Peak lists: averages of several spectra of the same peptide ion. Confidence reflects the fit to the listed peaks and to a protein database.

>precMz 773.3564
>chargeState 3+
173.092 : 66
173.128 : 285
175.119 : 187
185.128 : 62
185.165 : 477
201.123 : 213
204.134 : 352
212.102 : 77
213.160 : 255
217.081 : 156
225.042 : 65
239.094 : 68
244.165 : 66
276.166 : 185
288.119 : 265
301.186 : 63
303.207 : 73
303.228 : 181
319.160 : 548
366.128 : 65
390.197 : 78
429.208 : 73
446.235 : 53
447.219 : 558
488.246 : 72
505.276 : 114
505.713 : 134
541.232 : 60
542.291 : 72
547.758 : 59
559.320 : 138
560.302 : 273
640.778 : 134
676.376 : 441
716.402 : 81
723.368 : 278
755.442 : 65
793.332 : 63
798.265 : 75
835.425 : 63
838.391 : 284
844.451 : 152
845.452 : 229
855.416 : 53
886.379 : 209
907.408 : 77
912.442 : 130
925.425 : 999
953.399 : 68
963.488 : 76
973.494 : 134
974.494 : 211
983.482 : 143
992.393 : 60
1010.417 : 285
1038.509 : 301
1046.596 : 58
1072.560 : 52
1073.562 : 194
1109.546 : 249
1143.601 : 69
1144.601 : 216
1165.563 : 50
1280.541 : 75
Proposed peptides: {"VIGT[Phospho]ATSENGAQAISDYLGAN[Deamidated]GK": "35%", "VIGTAT[Phospho]SENGAQAISDYLGAN[Deamidated]GK": "30%", "VIGTATS[Phospho]ENGAQAISDYLGAN[Deamidated]GK": "30%"}
Same sequence; the site is what is uncertain.
Protein match: 3-oxoacyl-[acyl-carrier-protein] reductase FabG (fabG, P0AEK2) | Residues: 32-54 | Taxon: Escherichia coli
Fragment matches (best match): y9 925.425, y5 447.219, y3 319.160, a2 185.165, y2 204.134, y10 1038.509, internal IS-CO 173.128, b10 1010.417, y8 838.391, y7 723.368, y6 560.302, b2 213.160, y11 1109.546, internal IS 201.123, internal SE 217.081, b11-H3PO4 983.482, b10-H3PO4 912.442, y4 390.197, y9-H2O 907.408, b13 1280.541, b9 953.399, internal AT 173.092, internal SDY 366.128, internal AI 185.128, b9-H3PO4 855.416

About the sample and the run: In terms of species, the sample is from Escherichia coli. The data were collected using HCD fragmentation.